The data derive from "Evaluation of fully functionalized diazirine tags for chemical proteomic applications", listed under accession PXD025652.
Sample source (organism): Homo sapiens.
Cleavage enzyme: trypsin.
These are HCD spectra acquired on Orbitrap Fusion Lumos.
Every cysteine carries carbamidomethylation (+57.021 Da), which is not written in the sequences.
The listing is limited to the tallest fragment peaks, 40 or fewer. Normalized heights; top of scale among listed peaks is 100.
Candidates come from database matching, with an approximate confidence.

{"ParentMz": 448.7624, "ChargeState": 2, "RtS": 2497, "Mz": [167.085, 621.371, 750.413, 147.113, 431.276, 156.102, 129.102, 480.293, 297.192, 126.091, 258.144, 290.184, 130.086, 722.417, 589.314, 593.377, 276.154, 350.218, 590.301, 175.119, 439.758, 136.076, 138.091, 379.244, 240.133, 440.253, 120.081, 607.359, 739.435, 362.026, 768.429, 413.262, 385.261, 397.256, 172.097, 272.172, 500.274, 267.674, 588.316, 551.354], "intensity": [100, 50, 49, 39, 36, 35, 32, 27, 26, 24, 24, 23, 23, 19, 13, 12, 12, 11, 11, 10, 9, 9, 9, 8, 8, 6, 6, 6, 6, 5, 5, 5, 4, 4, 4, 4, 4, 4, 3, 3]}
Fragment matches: 147.113 y1 +K; 276.154 y2 +E; 768.429 y6; 379.244 b3 +KIH; 621.371 b5 +EL; 750.413 b6 +E; 129.102 y1-H2O; 130.086 y1-NH3; 258.144 y2-H2O; 500.274 y4-H2O; 593.377 a5; 722.417 a6; 439.758 prec-H2O++; 440.253 prec-NH3++
Putative IDs:
1) KIHELEK (0.20)
2) KLHELEK (0.20)
3) IKHLEEK (0.20)
4) KIHIEEK (0.10)
Observed mass: 895.510 Da